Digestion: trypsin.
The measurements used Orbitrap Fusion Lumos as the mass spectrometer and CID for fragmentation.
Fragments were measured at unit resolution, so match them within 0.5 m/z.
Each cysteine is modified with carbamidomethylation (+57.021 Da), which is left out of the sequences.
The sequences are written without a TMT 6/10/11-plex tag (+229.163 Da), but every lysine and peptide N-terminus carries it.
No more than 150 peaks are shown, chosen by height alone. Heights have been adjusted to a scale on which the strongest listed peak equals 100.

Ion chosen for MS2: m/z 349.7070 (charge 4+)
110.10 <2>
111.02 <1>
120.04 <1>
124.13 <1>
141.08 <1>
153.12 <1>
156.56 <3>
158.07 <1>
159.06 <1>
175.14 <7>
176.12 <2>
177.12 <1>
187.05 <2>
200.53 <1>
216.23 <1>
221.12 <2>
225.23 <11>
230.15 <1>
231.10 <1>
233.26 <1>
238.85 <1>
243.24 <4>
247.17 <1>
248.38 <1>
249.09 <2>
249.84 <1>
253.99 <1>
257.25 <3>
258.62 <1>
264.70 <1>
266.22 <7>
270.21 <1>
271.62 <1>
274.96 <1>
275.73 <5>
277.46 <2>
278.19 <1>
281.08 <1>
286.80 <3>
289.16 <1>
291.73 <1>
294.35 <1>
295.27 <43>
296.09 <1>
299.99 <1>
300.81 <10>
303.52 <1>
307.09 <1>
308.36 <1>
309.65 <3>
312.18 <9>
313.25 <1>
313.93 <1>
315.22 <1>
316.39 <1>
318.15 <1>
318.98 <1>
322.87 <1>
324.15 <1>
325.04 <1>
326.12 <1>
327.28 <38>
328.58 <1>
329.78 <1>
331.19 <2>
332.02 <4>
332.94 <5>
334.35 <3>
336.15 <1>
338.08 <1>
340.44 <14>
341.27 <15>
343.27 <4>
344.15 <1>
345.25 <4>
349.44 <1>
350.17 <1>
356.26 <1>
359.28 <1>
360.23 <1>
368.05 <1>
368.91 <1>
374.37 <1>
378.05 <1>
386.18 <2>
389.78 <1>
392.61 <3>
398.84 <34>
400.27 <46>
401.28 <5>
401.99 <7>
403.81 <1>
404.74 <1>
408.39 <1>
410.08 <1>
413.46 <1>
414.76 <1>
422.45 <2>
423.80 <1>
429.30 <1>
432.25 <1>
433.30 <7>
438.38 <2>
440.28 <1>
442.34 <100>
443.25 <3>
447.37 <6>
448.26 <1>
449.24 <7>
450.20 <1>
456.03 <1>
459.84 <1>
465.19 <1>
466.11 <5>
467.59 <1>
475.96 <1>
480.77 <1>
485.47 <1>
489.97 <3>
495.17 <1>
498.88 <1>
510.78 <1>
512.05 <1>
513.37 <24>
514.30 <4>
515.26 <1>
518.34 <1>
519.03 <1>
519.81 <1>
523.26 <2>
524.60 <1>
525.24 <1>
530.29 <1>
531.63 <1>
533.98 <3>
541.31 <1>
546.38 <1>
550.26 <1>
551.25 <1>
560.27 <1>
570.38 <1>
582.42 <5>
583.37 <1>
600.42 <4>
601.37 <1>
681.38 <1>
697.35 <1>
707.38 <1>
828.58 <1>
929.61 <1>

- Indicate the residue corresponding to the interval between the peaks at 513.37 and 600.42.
  A gap of 87.05 fits serine (S), residue mass 87.03.

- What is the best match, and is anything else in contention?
  LGLSVFTHHR
Assignment confidence: secure, 99%
Close rivals: nothing close

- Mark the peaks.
  110.10 -> imm. H; 156.56 -> y(2)++; 175.14 -> y(1); 225.23 -> y(3)++; 275.73 -> y(4)++; 295.27 -> y(7)+++; 300.81 -> b(4)++; 312.18 -> y(2); 340.44 -> y(5)-H2O++; 341.27 -> b(5)-H2O++; 343.27 -> b(1); 398.84 -> y(6)++; 400.27 -> b(2); 401.28 -> b(2) isotope; 442.34 -> y(7)++; 449.24 -> y(3); 450.20 -> y(3) isotope; 513.37 -> b(3); 514.30 -> b(3) isotope; 582.42 -> b(4)-H2O; 583.37 -> b(4)-H2O isotope; 600.42 -> b(4); 601.37 -> b(4) isotope

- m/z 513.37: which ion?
  At m/z 513.37: b(3), corresponding to the first 3 residues (LGL), charge 1+.

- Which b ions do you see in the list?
  b1, b2, b3 and b4.

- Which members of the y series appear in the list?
  y1, y2, y3, y4, y6 and y7.